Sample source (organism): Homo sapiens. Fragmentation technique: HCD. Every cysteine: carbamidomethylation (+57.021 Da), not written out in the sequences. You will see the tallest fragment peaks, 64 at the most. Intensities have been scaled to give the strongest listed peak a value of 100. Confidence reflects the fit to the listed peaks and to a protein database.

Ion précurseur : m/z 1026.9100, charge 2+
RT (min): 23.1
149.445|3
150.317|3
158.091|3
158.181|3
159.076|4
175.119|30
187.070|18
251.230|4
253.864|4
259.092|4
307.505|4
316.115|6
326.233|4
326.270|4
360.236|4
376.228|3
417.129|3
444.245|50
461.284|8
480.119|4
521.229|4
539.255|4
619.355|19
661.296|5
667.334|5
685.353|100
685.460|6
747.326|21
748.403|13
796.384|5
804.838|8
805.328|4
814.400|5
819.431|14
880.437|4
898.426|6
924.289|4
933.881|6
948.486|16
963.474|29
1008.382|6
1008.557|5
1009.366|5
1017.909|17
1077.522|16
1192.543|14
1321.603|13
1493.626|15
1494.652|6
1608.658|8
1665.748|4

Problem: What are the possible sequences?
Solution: GEEEDGDEDEEAESATGKR (99%)

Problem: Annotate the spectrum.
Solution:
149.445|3 none
150.317|3 none
158.091|3 y1-NH3
158.181|3 none
159.076|4 a2
175.119|30 y1
187.070|18 b2
251.230|4 none
253.864|4 none
259.092|4 EE internal
307.505|4 none
316.115|6 b3
326.233|4 none
326.270|4 none
360.236|4 y3
376.228|3 none
417.129|3 EDGD internal
444.245|50 none
461.284|8 y4
480.119|4 none
521.229|4 none
539.255|4 y10++
619.355|19 y6
661.296|5 y12++
667.334|5 none
685.353|100 none
685.460|6 none
747.326|21 y14++
748.403|13 y7
796.384|5 none
804.838|8 y15++
805.328|4 none
814.400|5 none
819.431|14 y8
880.437|4 none
898.426|6 none
924.289|4 none
933.881|6 y17++
948.486|16 y9
963.474|29 none
1008.382|6 none
1008.557|5 none
1009.366|5 none
1017.909|17 p-H2O++
1077.522|16 y10
1192.543|14 y11
1321.603|13 y12
1493.626|15 y14
1494.652|6 none
1608.658|8 y15
1665.748|4 none